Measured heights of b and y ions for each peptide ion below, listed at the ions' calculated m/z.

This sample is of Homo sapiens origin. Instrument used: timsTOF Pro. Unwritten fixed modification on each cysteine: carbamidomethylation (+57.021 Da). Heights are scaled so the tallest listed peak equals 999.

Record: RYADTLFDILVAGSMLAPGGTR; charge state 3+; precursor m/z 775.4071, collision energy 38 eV
390.210 183 "y4"
391.209 395 "b3"
434.222 342 "b7^2+"
487.262 999 "y5"
491.735 378 "b8^2+"
506.236 150 "b4"
548.277 711 "b9^2+"
558.299 233 "y6"
604.819 304 "b10^2+"
607.283 157 "b5"
654.353 469 "b11^2+"
671.383 423 "y7"
689.872 304 "b12^2+"
718.383 147 "b13^2+"
720.367 164 "b6"
802.424 233 "y8"
867.436 26 "b7"
889.456 369 "y9"
946.477 352 "y10"
982.463 547 "b8"
1017.515 259 "y11"
1095.547 323 "b9"
1116.583 112 "y12"
1208.631 197 "b10"
1229.667 188 "y13"
1307.699 233 "b11"

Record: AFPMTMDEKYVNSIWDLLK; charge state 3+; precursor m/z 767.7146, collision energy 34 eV
447.206 999 "b4"
548.254 702 "b5"
674.387 780 "y5"
787.471 421 "y6"
874.503 172 "y7"
993.489 281 "y16^2+"
1042.016 382 "y17^2+"
1214.522 429 "b10"

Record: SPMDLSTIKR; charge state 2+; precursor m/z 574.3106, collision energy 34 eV
431.159 421 "b4"
517.346 432 "y4"
544.244 51 "b5"
604.378 999 "y5"
717.462 370 "y6"
832.489 180 "y7"
963.529 337 "y8"

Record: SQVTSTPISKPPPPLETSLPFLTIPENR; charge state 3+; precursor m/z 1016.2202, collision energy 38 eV
503.246 737 "b5"
515.257 599 "y4"
543.801 999 "y9^2+"
604.294 606 "b6"
729.389 372 "y6"
981.033 455 "b19^2+"
1086.594 152 "y9"
1199.678 179 "y10"
1222.183 510 "y22^2+"
1223.663 840 "b12"

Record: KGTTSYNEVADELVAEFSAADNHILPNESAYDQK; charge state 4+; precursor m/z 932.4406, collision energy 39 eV
390.198 555 "y3"
441.204 873 "b8^2+"
475.251 540 "b5"
490.738 562 "b9^2+"
526.238 821 "y9^2+"
526.256 637 "b10^2+"
553.262 777 "y4"
583.770 792 "b11^2+"
638.314 451 "b6"
648.291 681 "b12^2+"
704.833 592 "b13^2+"
707.852 540 "y12^2+"
752.357 999 "b7"
754.367 481 "b14^2+"
789.886 599 "b15^2+"
822.387 429 "y14^2+"
840.373 747 "y7"
854.407 333 "b16^2+"
857.905 540 "y15^2+"
881.400 637 "b8"
893.424 947 "y16^2+"
927.941 296 "b17^2+"
936.940 681 "y17^2+"
971.457 762 "b18^2+"
980.468 81 "b9"
1010.474 637 "y18^2+"
1051.469 318 "y9"
1051.505 718 "b10"
1074.995 548 "y19^2+"
1110.514 422 "y20^2+"
1160.048 570 "y21^2+"
1164.553 533 "y10"
1166.532 200 "b11"
1216.590 584 "y22^2+"
1277.637 215 "y11"
1295.575 503 "b12"
1338.643 873 "b25^2+"
1507.728 207 "b14"

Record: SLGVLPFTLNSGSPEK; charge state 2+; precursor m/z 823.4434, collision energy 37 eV
201.123 859 "b2"
258.145 274 "b3"
276.155 303 "y2"
357.213 999 "b4"
460.240 148 "y4"
470.297 555 "b5"
517.262 503 "y5"
567.350 444 "b6"
604.294 807 "y6"
714.419 451 "b7"
718.337 437 "y7"
815.466 303 "b8"
831.421 377 "y8"
928.550 296 "b9"
932.468 355 "y9"
1176.589 962 "y11"
1186.647 474 "b12"
1289.674 311 "y12"
1445.763 170 "y14"

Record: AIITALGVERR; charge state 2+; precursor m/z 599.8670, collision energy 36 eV
331.220 999 "y2"
460.263 397 "y3"
616.353 260 "y5"
729.437 910 "y6"
868.514 671 "b9"
901.521 370 "y8"
1014.605 226 "y9"
1024.615 198 "b10"

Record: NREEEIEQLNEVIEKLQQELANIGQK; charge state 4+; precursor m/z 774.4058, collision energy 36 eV
514.736 999 "b8^2+"
529.237 581 "b4"
559.320 522 "y5"
630.357 201 "y6"
658.279 611 "b5"
692.821 879 "b11^2+"
743.441 477 "y7"
749.915 954 "y13^2+"
771.363 492 "b6"
806.457 731 "y14^2+"
855.991 634 "y15^2+"
872.484 805 "y8"
900.406 515 "b7"
920.512 455 "y16^2+"
977.534 440 "y17^2+"
984.008 552 "b16^2+"
1000.542 239 "y9"
1028.464 410 "b8"
1128.601 82 "y10"
1141.548 365 "b9"

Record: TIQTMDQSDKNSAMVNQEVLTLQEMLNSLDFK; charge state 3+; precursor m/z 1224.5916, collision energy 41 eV
294.181 185 "y2"
409.208 685 "y3"
522.292 407 "y4"
609.324 510 "y5"
690.313 515 "b6"
719.866 556 "y12^2+"
723.367 546 "y6"
776.408 572 "y13^2+"
818.371 407 "b7"
825.942 108 "y14^2+"
836.451 598 "y7"
967.492 139 "y8"
1011.449 469 "b18^2+"
1011.514 381 "y17^2+"
1060.983 345 "b19^2+"
1096.534 124 "y9"
1117.525 397 "b20^2+"
1168.049 278 "b21^2+"
1224.591 999 "b22^2+"
1224.593 695 "y10"
1288.620 340 "b23^2+"

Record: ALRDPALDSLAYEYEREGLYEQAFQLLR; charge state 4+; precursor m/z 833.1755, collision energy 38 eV
288.203 470 "y2"
341.230 45 "b3"
401.287 509 "y3"
426.732 599 "b8^2+"
456.257 335 "b4"
470.248 954 "b9^2+"
529.346 220 "y4"
553.309 200 "b5"
562.309 450 "b11^2+"
624.346 684 "b6"
676.414 185 "y5"
737.430 704 "b7"
747.451 524 "y6"
811.936 310 "y13^2+"
852.457 390 "b8"
875.510 470 "y7"
939.489 175 "b9"
957.989 669 "y15^2+"
1004.552 435 "y8"
1025.497 255 "b18^2+"
1052.573 180 "b10"
1082.039 320 "b19^2+"
1104.042 999 "y17^2+"
1123.611 280 "b11"
1139.561 305 "y18^2+"
1163.571 245 "b20^2+"
1167.616 180 "y9"
1196.103 255 "y19^2+"
1228.092 350 "b21^2+"
1239.619 495 "y20^2+"
1297.132 504 "y21^2+"
1327.640 290 "b23^2+"
1401.174 245 "b24^2+"

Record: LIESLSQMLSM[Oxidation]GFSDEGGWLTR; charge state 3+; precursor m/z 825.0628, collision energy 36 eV
356.218 60 "b3"
389.251 576 "y3"
443.250 284 "b4"
510.741 840 "y9^2+"
556.334 754 "b5"
575.330 60 "y4"
632.352 615 "y5"
643.366 324 "b6"
686.304 807 "y12^2+"
689.373 430 "y6"
771.425 562 "b7"
818.416 410 "y7"
851.882 304 "y15^2+"
902.465 384 "b8"
933.442 999 "y8"
959.427 443 "y17^2+"
1015.549 324 "b9"
1020.474 410 "y9"
1059.485 655 "y19^2+"
1124.006 596 "y20^2+"
1167.543 443 "y10"
1224.564 311 "y11"
1306.638 126 "b12"
1453.707 364 "b13"
1458.632 132 "y13"

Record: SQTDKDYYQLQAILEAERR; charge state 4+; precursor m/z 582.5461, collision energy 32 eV
331.220 333 "y2"
443.759 820 "y7^2+"
543.307 991 "y9^2+"
599.849 828 "y10^2+"
663.878 999 "y11^2+"
675.294 81 "b6"
745.410 828 "y12^2+"
773.426 487 "y6"
826.941 187 "y13^2+"
838.358 747 "b7"
884.455 171 "y14^2+"
886.510 593 "y7"
957.548 585 "y8"
1001.421 512 "b8"
1129.480 552 "b9"

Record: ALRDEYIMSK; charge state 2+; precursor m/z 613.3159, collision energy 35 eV
234.145 672 "y2"
365.185 446 "y3"
456.257 396 "b4"
585.299 999 "b5"
748.362 584 "b6"
861.446 264 "b7"
992.487 578 "b8"
1079.519 735 "b9"